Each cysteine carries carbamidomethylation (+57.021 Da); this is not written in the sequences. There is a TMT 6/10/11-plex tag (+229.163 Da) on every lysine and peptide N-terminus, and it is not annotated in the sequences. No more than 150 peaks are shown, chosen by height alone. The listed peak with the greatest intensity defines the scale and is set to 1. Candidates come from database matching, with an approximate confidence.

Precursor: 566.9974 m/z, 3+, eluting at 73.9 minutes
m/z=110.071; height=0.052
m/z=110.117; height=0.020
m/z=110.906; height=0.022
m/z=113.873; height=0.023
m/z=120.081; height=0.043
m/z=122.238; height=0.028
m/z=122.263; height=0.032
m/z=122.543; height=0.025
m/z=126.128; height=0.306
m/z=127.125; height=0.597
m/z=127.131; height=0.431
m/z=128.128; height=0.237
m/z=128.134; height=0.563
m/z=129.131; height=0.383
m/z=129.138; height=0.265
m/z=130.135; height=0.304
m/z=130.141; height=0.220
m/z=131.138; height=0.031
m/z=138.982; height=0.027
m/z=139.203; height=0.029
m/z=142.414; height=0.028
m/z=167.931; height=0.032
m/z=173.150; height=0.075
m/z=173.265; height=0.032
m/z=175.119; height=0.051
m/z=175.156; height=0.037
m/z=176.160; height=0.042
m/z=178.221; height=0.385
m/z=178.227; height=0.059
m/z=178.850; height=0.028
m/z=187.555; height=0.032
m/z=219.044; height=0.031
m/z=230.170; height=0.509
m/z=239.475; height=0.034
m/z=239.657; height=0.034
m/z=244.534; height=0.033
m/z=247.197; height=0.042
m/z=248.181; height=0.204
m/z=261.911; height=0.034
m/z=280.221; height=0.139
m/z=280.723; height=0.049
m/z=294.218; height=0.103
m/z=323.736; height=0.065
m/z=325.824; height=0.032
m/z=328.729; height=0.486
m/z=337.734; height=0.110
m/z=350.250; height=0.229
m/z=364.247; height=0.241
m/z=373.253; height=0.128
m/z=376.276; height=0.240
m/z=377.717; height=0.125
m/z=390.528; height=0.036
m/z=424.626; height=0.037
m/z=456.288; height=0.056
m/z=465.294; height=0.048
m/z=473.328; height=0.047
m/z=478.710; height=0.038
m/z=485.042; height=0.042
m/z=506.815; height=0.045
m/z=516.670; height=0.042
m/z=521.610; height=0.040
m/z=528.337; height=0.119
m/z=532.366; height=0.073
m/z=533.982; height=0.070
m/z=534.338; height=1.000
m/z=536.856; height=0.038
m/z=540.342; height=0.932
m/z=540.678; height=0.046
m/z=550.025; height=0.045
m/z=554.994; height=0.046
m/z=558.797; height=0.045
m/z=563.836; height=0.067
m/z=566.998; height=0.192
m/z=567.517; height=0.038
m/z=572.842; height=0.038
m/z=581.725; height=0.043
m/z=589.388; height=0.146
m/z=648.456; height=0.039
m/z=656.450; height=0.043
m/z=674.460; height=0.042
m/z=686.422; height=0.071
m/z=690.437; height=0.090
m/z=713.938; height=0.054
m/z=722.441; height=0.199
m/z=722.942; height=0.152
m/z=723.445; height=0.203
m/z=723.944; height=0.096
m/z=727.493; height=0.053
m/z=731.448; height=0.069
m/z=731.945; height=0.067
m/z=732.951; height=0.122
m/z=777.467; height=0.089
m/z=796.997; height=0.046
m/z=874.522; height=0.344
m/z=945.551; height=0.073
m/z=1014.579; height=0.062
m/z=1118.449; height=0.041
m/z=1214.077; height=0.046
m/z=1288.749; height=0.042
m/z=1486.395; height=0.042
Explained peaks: 126.128 tag reporter; 127.125 tag reporter; 127.131 tag reporter; 128.128 tag reporter; 128.134 tag reporter; 129.131 tag reporter; 129.138 tag reporter; 130.135 tag reporter; 130.141 tag reporter; 131.138 tag reporter; 230.170 intact tag; 294.218 b1^2; 328.729 b2-98^2; 364.247 b3-98^2; 376.276 y1; 377.717 b2^2; 456.288 b5-98^2; 506.815 b6-98^2; 532.366 y3; 534.338 parent-98^3; 563.836 b8-98^2; 566.998 parent^3; 589.388 y4; 656.450 b2-98; 690.437 y5; 727.493 b3-98; 777.467 y6; 874.522 y7; 945.551 y8; 1014.579 y9-98
Proposed peptide: KS(+79.97)APSTGGVK, 0.99
Formula: C63[13C]12H131N15[15N]3O23P; Bond coverage: 8 of 9; Neutral mass: 1697.970 Da; Residues the ladder does not order: G8-V9

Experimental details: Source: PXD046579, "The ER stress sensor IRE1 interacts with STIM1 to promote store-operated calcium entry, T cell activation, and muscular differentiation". Source organism: Mus musculus. Sample details: strain: mouse embryonic fibroblasts; material: cells; medium: 25 mM glucose medium; extract: Fe-NTA phosphopeptide enrichment; mixed genotypes: IRE1 knockout and IRE1 knockout with IRE1-HA re-expression. The digest was prepared with trypsin. Peptides were fragmented with HCD and the spectra were recorded on Orbitrap Fusion Lumos.